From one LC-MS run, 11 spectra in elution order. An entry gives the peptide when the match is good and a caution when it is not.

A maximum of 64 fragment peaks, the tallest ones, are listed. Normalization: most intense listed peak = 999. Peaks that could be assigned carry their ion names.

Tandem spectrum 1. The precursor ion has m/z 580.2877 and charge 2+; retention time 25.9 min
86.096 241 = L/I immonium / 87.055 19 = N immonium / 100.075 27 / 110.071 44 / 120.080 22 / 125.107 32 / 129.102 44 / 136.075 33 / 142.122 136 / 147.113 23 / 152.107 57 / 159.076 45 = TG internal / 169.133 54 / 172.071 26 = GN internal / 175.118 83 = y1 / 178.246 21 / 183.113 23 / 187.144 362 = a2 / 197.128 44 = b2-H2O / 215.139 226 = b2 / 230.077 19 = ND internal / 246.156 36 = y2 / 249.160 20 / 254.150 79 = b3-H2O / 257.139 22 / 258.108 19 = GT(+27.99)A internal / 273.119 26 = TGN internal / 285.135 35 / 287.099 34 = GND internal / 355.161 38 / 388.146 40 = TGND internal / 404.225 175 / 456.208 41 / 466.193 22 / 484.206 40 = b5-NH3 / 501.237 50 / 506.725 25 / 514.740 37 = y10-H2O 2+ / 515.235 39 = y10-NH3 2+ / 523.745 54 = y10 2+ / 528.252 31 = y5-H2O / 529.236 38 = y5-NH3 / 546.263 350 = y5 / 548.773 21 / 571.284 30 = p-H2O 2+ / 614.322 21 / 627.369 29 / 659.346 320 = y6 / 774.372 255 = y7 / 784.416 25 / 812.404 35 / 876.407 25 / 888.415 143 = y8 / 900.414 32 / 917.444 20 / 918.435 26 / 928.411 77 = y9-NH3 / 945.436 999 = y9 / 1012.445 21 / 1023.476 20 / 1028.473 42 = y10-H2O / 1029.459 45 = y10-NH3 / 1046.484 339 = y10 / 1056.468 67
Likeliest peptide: LTGNDLNGT(+27.99)AR
Conf.: 40%

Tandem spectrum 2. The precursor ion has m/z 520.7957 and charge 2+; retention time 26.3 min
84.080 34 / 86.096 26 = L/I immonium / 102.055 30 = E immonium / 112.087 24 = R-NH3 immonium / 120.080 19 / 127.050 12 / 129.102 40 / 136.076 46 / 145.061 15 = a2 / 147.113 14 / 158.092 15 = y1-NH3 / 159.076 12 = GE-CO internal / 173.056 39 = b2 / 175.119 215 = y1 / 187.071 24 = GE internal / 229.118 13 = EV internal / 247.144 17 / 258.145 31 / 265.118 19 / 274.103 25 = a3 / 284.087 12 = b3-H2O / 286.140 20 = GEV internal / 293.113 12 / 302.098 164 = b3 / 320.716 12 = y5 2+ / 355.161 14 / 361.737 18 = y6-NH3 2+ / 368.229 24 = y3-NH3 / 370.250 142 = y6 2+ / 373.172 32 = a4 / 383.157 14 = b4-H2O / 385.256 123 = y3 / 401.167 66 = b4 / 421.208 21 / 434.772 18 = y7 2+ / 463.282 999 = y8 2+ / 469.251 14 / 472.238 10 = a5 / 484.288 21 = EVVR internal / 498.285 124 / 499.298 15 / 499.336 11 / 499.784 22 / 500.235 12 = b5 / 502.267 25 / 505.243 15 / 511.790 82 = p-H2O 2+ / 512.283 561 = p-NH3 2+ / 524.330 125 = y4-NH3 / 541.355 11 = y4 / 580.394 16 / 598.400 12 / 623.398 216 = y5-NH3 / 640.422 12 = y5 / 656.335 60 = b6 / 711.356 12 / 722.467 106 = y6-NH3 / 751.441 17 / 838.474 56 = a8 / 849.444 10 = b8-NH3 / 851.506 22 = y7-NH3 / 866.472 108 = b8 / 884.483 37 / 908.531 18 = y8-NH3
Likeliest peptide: N(+0.98)GEVVRPLR
Conf.: 99%
Formula: C44H77N15O14

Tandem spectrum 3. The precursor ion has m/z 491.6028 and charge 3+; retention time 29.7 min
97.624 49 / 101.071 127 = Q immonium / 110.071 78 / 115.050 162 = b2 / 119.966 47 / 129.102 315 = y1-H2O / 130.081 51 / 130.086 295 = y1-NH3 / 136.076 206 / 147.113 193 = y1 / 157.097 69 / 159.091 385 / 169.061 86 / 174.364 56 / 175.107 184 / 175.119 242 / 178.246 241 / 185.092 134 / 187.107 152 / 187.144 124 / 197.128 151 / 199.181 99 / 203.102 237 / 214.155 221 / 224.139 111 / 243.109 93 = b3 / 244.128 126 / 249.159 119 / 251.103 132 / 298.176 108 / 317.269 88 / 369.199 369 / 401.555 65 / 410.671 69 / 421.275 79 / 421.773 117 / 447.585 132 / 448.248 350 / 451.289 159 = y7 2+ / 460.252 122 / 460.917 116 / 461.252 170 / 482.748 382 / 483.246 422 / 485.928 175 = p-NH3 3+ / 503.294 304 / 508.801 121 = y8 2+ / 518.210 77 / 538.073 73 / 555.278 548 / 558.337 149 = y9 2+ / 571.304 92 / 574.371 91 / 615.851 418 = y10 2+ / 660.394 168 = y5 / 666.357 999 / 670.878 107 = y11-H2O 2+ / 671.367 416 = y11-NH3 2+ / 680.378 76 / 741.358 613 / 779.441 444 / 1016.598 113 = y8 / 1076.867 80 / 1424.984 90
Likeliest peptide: GGQDVDKLKE(+14.02)ELK
Conf.: 45%
Lower-ranked matches: GGQDVDKLKEE(+14.02)LK (prob. 45%)
The doubt is over which residue is modified.

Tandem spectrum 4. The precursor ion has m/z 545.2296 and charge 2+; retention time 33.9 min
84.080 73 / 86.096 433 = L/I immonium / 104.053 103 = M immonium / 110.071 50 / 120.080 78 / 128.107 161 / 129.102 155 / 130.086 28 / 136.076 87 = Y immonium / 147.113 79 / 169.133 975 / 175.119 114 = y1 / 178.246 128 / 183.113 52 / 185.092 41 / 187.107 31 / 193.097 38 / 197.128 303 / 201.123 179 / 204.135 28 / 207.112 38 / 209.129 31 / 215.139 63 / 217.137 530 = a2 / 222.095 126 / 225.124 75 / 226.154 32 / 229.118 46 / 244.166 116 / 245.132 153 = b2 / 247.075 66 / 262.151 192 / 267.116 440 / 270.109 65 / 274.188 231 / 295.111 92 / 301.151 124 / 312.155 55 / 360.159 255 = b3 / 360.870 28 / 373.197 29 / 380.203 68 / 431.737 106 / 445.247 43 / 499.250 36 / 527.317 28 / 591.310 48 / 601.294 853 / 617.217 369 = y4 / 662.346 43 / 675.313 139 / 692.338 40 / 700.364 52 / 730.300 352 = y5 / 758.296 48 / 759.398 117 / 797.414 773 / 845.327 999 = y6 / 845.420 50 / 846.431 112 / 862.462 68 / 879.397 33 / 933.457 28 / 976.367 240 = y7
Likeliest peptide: LMDIGC(+119.00)YR
Conf.: 85%
Formula: C44H72N12O14S3
Protein: Small ribosomal subunit protein uS13 (rpsM, A0A2M8TIW9)

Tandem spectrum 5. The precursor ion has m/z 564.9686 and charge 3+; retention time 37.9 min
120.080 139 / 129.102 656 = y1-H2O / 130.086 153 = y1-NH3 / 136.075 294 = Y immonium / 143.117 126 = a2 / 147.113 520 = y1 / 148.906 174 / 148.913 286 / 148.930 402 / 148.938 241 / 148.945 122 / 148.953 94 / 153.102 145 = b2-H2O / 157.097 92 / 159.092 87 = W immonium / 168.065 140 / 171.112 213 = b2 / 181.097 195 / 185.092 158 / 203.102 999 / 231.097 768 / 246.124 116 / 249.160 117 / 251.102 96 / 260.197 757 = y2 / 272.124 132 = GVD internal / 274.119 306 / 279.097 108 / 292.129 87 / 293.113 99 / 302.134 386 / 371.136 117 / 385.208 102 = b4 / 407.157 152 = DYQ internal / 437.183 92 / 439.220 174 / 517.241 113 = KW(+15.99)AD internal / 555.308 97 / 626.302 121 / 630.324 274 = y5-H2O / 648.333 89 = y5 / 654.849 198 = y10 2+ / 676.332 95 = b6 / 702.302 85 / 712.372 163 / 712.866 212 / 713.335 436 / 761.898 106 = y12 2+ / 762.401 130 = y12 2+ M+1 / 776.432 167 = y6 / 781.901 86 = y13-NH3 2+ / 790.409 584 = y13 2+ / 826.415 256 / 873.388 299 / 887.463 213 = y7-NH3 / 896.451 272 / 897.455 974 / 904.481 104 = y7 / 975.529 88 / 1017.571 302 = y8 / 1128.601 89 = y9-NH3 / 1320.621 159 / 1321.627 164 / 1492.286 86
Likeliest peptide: LGVDYQLQKW(+15.99)ADIK
Conf.: 70%

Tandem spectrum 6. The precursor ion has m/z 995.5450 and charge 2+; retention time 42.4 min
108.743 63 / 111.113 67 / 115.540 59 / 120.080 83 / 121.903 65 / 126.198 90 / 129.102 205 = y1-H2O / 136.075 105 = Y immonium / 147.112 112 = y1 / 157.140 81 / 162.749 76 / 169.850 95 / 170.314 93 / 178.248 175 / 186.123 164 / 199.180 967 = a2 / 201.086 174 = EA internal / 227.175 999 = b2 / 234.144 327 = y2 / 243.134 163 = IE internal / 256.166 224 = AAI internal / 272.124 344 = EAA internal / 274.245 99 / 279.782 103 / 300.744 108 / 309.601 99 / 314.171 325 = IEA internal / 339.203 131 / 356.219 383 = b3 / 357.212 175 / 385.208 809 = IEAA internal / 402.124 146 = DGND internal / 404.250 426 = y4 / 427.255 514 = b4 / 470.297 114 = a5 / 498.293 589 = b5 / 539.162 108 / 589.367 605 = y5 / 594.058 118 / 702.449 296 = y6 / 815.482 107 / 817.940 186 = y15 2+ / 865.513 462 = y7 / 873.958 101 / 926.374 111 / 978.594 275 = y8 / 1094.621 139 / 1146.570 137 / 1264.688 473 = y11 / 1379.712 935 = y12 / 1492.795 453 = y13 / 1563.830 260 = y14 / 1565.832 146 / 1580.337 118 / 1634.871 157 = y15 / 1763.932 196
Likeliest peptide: IIEAAIDGNDIYLK(+57.02)GISK
Conf.: 35%
Lower-ranked matches: IIEAALDGNDIYLK(+57.02)GISK (prob. 35%)
The sequence fits with Ile and with Leu.

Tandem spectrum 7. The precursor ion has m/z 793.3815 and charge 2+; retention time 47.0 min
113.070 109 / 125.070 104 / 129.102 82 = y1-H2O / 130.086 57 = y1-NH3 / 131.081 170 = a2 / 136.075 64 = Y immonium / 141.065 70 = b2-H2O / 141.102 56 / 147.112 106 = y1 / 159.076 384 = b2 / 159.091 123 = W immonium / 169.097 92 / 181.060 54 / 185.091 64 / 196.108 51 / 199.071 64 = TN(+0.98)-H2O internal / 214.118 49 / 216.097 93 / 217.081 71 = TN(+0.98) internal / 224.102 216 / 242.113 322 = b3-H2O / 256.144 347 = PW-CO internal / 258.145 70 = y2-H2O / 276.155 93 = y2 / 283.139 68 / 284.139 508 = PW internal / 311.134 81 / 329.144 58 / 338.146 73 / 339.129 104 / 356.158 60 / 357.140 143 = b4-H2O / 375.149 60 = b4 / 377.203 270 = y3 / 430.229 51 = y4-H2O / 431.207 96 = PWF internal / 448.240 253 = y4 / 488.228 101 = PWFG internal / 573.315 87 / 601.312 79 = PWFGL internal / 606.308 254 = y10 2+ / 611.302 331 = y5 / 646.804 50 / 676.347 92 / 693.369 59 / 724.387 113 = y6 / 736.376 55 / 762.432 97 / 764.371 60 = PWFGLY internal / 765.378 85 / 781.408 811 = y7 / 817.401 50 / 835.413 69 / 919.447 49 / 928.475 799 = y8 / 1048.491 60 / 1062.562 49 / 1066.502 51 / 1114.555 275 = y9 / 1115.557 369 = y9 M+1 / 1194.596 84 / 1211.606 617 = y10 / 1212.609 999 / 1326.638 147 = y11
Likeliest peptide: GTTN(+0.98)PWFGLYATEK
Conf.: 99%
Formula: C74H104N16O23
Protein: SusC/RagA family protein (CUB97_06180, A0A2M8M9J5)

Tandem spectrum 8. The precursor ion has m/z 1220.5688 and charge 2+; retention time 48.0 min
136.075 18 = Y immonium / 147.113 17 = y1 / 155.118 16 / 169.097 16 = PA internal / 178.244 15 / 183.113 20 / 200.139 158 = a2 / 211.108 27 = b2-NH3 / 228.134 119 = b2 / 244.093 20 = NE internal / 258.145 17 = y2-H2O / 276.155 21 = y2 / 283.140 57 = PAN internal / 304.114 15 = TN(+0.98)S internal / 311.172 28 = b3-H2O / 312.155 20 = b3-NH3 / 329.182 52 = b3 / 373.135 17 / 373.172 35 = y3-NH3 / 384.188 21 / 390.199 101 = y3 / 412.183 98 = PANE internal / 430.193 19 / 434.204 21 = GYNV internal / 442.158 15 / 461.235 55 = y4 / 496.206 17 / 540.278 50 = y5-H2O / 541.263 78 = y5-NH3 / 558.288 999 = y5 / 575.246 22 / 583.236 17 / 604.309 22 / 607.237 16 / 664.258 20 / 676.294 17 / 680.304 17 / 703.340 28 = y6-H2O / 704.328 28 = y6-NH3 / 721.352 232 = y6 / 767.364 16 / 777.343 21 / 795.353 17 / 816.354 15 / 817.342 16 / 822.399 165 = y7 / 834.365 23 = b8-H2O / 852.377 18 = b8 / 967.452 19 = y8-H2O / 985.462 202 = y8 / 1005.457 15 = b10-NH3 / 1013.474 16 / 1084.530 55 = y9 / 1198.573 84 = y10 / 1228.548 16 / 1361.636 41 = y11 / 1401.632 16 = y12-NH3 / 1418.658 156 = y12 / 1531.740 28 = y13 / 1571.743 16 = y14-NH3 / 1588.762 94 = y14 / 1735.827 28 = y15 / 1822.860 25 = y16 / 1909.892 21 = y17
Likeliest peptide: NLTN(+0.98)SSSFGLGYNVYTYPANEK
Conf.: 95%
Formula: C109H158N26O38

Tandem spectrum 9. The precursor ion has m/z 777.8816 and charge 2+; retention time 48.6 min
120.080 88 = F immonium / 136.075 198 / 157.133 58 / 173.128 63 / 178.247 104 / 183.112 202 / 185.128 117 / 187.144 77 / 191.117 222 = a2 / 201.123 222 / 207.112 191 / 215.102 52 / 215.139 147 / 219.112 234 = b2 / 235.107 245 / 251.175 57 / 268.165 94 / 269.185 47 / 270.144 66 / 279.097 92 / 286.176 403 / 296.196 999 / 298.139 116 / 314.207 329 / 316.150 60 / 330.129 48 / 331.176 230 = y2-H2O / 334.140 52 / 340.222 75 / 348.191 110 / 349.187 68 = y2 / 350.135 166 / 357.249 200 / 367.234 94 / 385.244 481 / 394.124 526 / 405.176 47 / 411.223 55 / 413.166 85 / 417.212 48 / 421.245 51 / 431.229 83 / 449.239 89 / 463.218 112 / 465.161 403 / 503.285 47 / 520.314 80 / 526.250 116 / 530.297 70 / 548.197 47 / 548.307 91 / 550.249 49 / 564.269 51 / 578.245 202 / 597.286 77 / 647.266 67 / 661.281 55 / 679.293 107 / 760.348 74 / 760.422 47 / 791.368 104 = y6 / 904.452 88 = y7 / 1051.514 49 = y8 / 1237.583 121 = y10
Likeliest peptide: AFVDAFINNVDW(+15.99)K
Conf.: 40%

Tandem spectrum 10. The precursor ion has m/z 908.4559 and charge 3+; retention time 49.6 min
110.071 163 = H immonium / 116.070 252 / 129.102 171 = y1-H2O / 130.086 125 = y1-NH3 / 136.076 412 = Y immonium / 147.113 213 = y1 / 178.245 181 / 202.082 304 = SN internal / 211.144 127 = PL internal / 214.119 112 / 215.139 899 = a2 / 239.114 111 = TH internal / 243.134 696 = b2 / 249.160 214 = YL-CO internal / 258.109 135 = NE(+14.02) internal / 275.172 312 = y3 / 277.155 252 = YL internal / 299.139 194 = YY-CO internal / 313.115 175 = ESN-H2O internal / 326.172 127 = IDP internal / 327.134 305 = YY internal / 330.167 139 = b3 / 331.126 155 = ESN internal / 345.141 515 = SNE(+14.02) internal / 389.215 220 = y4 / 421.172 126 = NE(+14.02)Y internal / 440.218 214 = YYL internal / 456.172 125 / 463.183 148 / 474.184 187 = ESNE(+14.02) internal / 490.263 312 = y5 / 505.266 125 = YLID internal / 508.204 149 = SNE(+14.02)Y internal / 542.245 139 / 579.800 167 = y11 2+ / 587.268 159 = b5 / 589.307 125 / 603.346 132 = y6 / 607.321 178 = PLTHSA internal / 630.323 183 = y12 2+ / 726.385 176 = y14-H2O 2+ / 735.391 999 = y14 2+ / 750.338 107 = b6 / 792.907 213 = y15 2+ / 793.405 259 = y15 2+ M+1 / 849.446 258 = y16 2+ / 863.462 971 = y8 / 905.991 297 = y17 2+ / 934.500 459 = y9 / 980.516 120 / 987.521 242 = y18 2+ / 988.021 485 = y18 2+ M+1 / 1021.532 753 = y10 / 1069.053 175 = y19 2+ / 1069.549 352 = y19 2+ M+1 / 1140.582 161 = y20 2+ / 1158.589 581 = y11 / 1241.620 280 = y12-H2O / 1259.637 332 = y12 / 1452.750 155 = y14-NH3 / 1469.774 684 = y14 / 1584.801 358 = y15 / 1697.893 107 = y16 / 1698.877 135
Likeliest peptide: IESNE(+14.02)YYLIDPLTHSAPYLTNGAK
Conf.: 85%
Formula: C124H187N29O40

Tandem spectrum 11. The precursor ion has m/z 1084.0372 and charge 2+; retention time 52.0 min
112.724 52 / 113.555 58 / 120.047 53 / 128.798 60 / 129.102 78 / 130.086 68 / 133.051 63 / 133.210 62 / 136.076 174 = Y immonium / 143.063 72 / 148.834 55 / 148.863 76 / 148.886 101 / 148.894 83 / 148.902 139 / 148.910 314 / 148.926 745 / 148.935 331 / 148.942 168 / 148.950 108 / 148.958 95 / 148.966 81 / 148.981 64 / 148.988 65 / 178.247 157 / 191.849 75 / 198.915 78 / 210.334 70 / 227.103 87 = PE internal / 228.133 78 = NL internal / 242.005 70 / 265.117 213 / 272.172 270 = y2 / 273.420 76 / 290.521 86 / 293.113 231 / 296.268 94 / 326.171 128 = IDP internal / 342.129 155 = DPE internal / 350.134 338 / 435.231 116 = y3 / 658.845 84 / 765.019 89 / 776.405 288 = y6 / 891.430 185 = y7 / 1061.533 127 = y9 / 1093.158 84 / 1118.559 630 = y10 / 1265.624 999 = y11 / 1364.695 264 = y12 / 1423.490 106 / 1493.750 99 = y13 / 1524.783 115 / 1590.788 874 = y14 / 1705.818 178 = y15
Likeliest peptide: YKGIDPEVFGGIDNNLYPR
Conf.: 90%
Formula: C99H147N25O30

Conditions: The biological source of the sample is Prevotella intermedia ATCC 25611 = DSM 20706. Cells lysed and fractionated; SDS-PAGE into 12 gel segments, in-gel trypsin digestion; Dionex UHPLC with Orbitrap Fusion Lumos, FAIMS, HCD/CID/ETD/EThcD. Conditions of this sample: strain: ATCC 25611. Proteins were digested with trypsin. Data were collected on Orbitrap Fusion Lumos.